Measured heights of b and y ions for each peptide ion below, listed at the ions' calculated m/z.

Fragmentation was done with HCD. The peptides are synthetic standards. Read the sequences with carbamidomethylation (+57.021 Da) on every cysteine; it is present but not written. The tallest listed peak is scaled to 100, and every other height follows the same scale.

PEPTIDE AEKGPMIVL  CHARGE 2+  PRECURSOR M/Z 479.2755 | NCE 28
132.1019=45.7 [y1]
201.0870=4.1 [b2]
231.1703=34.4 [y2]
307.6520=2.9 [b6^2+]
364.1940=3.9 [b7^2+]
386.2034=2.4 [b4]
614.2966=30.8 [b6]
727.3807=100.0 [b7]
757.4641=9.6 [y7]
826.4492=26.2 [b8]

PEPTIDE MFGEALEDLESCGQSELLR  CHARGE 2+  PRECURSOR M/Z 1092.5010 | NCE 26
175.1190=23.0 [y1]
279.1162=12.5 [b2]
288.2030=16.0 [y2]
336.1376=6.5 [b3]
401.2871=20.7 [y3]
465.1802=17.2 [b4]
530.3297=11.7 [y4]
536.2173=20.7 [b5]
617.3617=31.8 [y5]
649.3014=30.5 [b6]
745.4203=8.0 [y6]
768.3539=1.2 [y13^2+]
778.3440=27.4 [b7]
802.4418=40.3 [y7]
824.8960=4.4 [y14^2+]
860.4146=6.8 [y15^2+]
893.3710=26.4 [b8]
924.9359=3.1 [y16^2+]
953.4465=24.2 [y17^2+]
962.4724=37.8 [y8]
1006.4550=24.6 [b9]
1026.9807=7.7 [y18^2+]
1049.5044=100.0 [y9]
1135.4976=28.3 [b10]
1178.5470=65.3 [y10]
1222.5297=7.8 [b11]
1291.6311=26.8 [y11]
1382.5603=3.6 [b12]
1406.6581=44.5 [y12]
1439.5818=1.9 [b13]
1535.7006=35.0 [y13]
1567.6404=4.3 [b14]
1648.7847=14.7 [y14]
1654.6724=1.2 [b15]
1719.8218=6.8 [y15]
1783.7150=1.4 [b16]
1896.7990=0.6 [b17]
1905.8859=1.2 [y17]

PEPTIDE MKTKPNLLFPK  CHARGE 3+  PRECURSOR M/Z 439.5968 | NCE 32
147.1128=23.4 [y1]
244.1656=100.0 [y2]
260.1427=11.9 [b2]
361.1904=3.2 [b3]
391.2340=33.8 [y3]
407.2362=6.5 [b7^2+]
414.7525=17.7 [y7^2+]
463.7782=9.5 [b8^2+]
478.8000=14.5 [y8^2+]
489.2854=3.1 [b4]
504.3181=11.5 [y4]
529.3239=14.6 [y9^2+]
537.3124=2.8 [b9^2+]
586.3381=9.0 [b5]
593.3713=35.4 [y10^2+]
617.4021=8.0 [y5]
700.3810=3.0 [b6]
731.4450=6.3 [y6]
813.4651=8.0 [b7]
828.4978=92.4 [y7]
926.5492=10.8 [b8]
956.5928=7.8 [y8]
1057.6405=8.8 [y9]
1073.6176=2.7 [b9]